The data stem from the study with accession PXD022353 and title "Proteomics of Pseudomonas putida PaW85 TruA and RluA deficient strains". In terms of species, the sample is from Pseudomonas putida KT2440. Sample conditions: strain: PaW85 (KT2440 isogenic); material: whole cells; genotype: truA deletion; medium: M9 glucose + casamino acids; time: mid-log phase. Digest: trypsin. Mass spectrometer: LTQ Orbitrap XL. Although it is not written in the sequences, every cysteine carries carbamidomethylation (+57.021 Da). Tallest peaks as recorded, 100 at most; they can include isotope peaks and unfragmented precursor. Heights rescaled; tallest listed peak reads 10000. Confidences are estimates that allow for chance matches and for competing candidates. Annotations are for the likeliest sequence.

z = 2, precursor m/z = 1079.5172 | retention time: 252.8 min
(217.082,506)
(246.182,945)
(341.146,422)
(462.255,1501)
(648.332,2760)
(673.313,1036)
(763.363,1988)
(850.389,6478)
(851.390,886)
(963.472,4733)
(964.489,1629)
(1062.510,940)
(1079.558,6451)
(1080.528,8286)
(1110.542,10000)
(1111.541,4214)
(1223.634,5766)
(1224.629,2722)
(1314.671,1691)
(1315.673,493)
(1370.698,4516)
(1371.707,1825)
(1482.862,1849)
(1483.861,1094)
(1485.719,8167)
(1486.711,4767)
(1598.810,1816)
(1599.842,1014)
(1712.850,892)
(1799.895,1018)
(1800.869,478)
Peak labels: y(9) at 1110.542; y(12) at 1485.719; y(7) at 850.389; y(10) at 1223.634; y(12) M+1 at 1486.711; y(8) at 963.472; y(11) at 1370.698; y(9) M+1 at 1111.541; y(5) at 648.332; y(10) M+1 at 1224.629; y(6) at 763.363; y(11) M+1 at 1371.707; y(13) at 1598.810; y(4) at 462.255; b(7) at 673.313; y(15) at 1799.895; y(2) at 246.182; y(14) at 1712.850; y(7) M+1 at 851.390; int. SE at 217.082; b(4)-H2O at 341.146
Candidate: AASESNLDFLFLSDWSEVK [high]
Molecular formula: C98H144N22O33; Matched intensity: 74%; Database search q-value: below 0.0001; Taxon: Pseudomonas putida; Neutral mass: 2157.020 Da; Order not fixed by the main ion series: A1-E4, S16-E17, V18-K19